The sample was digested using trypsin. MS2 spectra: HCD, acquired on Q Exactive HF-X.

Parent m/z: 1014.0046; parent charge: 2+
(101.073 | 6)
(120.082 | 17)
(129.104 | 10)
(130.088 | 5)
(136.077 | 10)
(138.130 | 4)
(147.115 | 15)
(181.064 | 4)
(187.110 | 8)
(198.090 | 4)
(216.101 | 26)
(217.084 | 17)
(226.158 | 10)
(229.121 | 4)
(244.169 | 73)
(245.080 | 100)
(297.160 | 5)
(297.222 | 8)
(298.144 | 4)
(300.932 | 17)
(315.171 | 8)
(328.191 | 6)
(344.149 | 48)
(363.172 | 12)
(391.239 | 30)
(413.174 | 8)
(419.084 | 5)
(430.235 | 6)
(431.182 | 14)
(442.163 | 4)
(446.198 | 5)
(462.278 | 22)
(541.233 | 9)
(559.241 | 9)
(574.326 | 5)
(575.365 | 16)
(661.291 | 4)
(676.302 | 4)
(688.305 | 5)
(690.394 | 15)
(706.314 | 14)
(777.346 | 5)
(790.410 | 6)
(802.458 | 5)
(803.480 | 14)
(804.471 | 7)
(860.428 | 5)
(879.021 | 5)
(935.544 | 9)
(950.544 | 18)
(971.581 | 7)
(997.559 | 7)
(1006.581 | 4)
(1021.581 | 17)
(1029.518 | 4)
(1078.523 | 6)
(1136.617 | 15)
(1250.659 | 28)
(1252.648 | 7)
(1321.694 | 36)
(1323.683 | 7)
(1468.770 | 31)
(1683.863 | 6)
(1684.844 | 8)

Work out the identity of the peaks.
147.12 y1 | 244.17 y2 | 391.24 y3 | 462.28 y4 | 575.37 y5 | 690.39 y6 | 803.48 y7 | 950.54 y8 | 1021.58 y9 | 1136.62 y10 | 1250.66 y11 | 1321.69 y12 | 1468.77 y13 | 1683.86 y15 | 245.08 b2 | 344.15 b3 | 431.18 b4 | 559.24 b5 | 706.31 b6 | 777.35 b7 | 129.10 y1-H2O | 130.09 y1-NH3 | 226.16 y2-H2O | 790.41 y14-NH3++ | 413.17 b4-H2O | 541.23 b5-H2O | 688.31 b6-H2O | 217.08 a2 | 187.11 internal VS | 198.09 internal SQ-H2O | 216.10 internal SQ | 229.12 internal EV | 297.16 internal VSQ-H2O | 315.17 internal VSQ | 363.17 internal SQF | 101.07 immonium Q | 120.08 immonium F

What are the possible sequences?
DEVSQFANDAFLDIAFPK 0.99

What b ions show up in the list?
b2, b3, b4, b5, b6 and b7.

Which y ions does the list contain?
y1, y2, y3, y4, y5, y6, y7, y8, y9, y10, y11, y12, y13 and y15.